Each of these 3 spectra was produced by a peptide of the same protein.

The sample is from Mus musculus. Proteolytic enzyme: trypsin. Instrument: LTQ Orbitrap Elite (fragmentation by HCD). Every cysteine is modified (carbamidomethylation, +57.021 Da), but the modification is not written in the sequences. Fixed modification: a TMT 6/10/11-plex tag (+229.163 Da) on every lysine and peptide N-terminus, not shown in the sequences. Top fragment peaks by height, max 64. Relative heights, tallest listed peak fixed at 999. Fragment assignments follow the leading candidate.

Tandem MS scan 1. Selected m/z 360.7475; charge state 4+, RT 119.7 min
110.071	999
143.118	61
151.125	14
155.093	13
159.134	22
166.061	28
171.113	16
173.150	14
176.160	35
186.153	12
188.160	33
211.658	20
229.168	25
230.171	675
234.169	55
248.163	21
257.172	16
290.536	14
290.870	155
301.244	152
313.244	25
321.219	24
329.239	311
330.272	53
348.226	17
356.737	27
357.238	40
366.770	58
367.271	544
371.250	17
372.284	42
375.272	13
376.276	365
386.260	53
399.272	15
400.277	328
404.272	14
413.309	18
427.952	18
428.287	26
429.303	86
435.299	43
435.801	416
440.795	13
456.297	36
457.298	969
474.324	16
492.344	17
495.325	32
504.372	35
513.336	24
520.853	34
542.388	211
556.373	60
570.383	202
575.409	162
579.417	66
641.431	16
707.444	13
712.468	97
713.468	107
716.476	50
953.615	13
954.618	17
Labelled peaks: 376.276 -> y1 | 367.271 -> y2++ | 435.801 -> y3++ | 290.870 -> y3+++ | 492.344 -> y4++ | 520.853 -> y5++ | 556.373 -> y6++ | 371.250 -> y6+++ | 329.239 -> b1 | 400.277 -> b2 | 457.298 -> b3 | 570.383 -> b4 | 707.444 -> b5 | 301.244 -> a1 | 372.284 -> a2 | 429.303 -> a3 | 542.388 -> a4 | 143.118 -> int(GI-CO) | 171.113 -> int(GI) | 495.325 -> int(HK) | 110.071 -> immonium H | 230.171 -> intact tag
ID: VAGIHKK, probability 0.99

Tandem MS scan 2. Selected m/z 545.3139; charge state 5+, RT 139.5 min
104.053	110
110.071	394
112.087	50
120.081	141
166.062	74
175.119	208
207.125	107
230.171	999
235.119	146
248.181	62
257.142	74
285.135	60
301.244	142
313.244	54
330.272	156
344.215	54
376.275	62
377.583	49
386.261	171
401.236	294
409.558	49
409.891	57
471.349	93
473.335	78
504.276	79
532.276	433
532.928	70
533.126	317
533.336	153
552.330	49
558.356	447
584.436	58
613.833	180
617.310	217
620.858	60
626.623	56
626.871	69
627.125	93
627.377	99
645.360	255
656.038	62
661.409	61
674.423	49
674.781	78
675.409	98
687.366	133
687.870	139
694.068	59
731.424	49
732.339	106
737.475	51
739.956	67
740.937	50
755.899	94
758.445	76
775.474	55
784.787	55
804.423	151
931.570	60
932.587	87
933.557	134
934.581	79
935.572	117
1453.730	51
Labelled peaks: 175.119 -> y1 | 617.310 -> y4 | 732.339 -> y5 | 613.833 -> y7++ | 409.558 -> y7+++ | 687.366 -> y8++ | 755.899 -> y9++ | 504.276 -> y9+++ | 804.423 -> y10++ | 344.215 -> b1 | 401.236 -> b2 | 532.276 -> b3 | 645.360 -> b4 | 758.445 -> b5 | 558.356 -> b6++ | 675.409 -> b8++ | 207.125 -> int(PH-CO) | 235.119 -> int(PH) | 257.142 -> int(HF-CO) | 285.135 -> int(HF) | 471.349 -> int(LK) | 584.436 -> int(ILK) | 104.053 -> immonium M | 110.071 -> immonium H | 112.087 -> immonium R-NH3 | 120.081 -> immonium F | 230.171 -> intact tag | 409.891 -> y7+++ 13C | 687.870 -> y8++ 13C
ID: NGMILKPHFHKDWQQR, probability 0.99

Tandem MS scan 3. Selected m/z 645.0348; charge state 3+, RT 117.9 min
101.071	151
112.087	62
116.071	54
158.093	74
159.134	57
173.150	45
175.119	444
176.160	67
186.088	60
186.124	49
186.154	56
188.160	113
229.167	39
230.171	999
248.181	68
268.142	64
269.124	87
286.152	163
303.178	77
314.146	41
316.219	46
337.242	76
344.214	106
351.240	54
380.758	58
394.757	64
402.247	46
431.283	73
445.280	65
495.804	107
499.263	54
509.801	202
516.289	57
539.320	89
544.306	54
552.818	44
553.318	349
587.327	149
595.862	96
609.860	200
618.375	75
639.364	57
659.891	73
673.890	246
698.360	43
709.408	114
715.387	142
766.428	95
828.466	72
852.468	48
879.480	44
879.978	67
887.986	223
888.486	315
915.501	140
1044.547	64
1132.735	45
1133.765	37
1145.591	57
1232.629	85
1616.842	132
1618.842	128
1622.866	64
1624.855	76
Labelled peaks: 175.119 -> y1 | 303.178 -> y2 | 402.247 -> y3 | 516.289 -> y4 | 587.327 -> y5 | 715.387 -> y6 | 828.466 -> y7 | 915.501 -> y8 | 1044.547 -> y9 | 1145.591 -> y10 | 1232.629 -> y11 | 344.214 -> b1 | 351.240 -> b2++ | 394.757 -> b3++ | 445.280 -> b4++ | 509.801 -> b5++ | 553.318 -> b6++ | 609.860 -> b7++ | 673.890 -> b8++ | 709.408 -> b9++ | 766.428 -> b10++ | 158.093 -> y1-NH3 | 286.152 -> y2-NH3 | 499.263 -> y4-NH3 | 698.360 -> y6-NH3 | 316.219 -> a1 | 639.364 -> parent-NH3+++ | 186.088 -> int(AN) | 314.146 -> int(QAN) | 101.071 -> immonium Q | 112.087 -> immonium R-NH3 | 230.171 -> intact tag
ID: NKSTESLQANVQR, probability 0.99

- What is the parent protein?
  Large ribosomal subunit protein eL13 (Rpl13, P47963).

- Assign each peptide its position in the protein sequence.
  NGMILKPHFHKDWQQR (6-21), VAGIHKK (83-89), NKSTESLQANVQR (104-116).

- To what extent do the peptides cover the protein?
  Together they cover 36 out of 211 residues (17%).